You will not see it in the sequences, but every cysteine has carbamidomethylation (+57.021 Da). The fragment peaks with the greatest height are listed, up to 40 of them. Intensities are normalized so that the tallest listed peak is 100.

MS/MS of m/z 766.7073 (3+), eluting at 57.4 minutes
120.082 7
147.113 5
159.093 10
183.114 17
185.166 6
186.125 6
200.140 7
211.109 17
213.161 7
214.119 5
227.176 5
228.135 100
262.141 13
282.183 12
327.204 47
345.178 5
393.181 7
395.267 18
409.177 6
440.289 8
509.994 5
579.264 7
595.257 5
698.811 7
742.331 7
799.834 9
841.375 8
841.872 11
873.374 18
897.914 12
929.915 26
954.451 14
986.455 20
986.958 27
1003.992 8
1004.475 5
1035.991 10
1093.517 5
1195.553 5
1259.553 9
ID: LNVIIFSDHGMTDIFWM[+15.9949]DK
ID confidence: 0.70
Alternatives: LNVIIFSDHGM[+15.9949]TDIFWMDK 0.30
Too few site-determining ions to place the modification firmly.
Protein's organism: Homo sapiens; Precursor neutral mass: 2297.100 Da
What each peak is for the leading candidate: F immonium = 120.08, y1 = 147.11, W immonium = 159.09, int. VI-CO = 185.17, int. NV-CO = 186.13, a2 = 200.14, b2-NH3 = 211.11, int. VI = 213.16, int. NV = 214.12, int. II = 227.18, b2 = 228.14, y2 = 262.14, b3 = 327.20, y3-CH4SO = 345.18, y3 = 409.18, b4 = 440.29, y4 = 595.26, y11 2+ = 698.81, y5 = 742.33, y13 2+ = 799.83, y14-CH4SO 2+ = 841.38, y14-CH4SO 2+ iso1 = 841.87, y14 2+ = 873.37, y15-CH4SO 2+ = 897.91, y15 2+ = 929.92, y16 2+ = 986.46, y16 2+ iso1 = 986.96, y17-CH4SO 2+ = 1003.99, y17 2+ = 1035.99, y10-CH4SO = 1195.55, y10 = 1259.55

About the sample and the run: Sample origin: Homo sapiens. The sample was digested using trypsin. Method used for fragmentation: HCD.